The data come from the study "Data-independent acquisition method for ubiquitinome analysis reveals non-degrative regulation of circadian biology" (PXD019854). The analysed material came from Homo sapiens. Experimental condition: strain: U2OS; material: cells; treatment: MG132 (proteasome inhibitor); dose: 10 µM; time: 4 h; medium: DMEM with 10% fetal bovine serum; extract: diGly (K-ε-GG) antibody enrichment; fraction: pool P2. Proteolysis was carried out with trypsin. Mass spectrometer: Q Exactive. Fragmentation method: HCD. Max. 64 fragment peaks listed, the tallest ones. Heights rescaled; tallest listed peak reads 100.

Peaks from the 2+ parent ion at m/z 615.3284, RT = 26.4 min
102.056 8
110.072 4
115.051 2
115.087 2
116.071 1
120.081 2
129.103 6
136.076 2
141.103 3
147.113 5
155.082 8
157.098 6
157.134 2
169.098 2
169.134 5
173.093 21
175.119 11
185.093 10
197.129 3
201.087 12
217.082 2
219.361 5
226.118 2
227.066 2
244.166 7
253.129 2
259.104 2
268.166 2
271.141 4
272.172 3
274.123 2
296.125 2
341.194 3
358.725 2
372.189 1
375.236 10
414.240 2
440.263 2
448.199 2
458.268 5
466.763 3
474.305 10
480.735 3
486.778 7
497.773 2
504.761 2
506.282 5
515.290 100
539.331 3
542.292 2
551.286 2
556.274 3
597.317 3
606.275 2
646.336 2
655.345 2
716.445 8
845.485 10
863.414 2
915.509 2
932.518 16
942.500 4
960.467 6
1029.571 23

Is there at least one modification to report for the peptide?
Yes, this peptide carries a diglycine remnant of ubiquitin on K6.

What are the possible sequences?
AEPSEK[GG]VSLR (confidence 99%)

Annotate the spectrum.
102.056 (imm. E), 157.098 (int. PS-CO), 173.093 (a2), 175.119 (y1), 185.093 (int. PS), 201.087 (b2), 217.082 (int. SE), 358.725 (y5++), 372.189 (int. EK[GG]), 375.236 (y3), 414.240 (y6-H2O++), 466.763 (y7++), 474.305 (y4), 506.282 (y8-H2O++), 515.290 (y8++), 556.274 (int. PSEK[GG]), 655.345 (int. PSEK[GG]V), 716.445 (y5), 845.485 (y6), 932.518 (y7), 1029.571 (y8)

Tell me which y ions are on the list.
y1, y3, y4, y5, y6, y7 and y8.

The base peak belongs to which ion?
m/z 515.290 is assigned as y8++, that is, the last 8 residues (PSEKVSLR), charge 2+.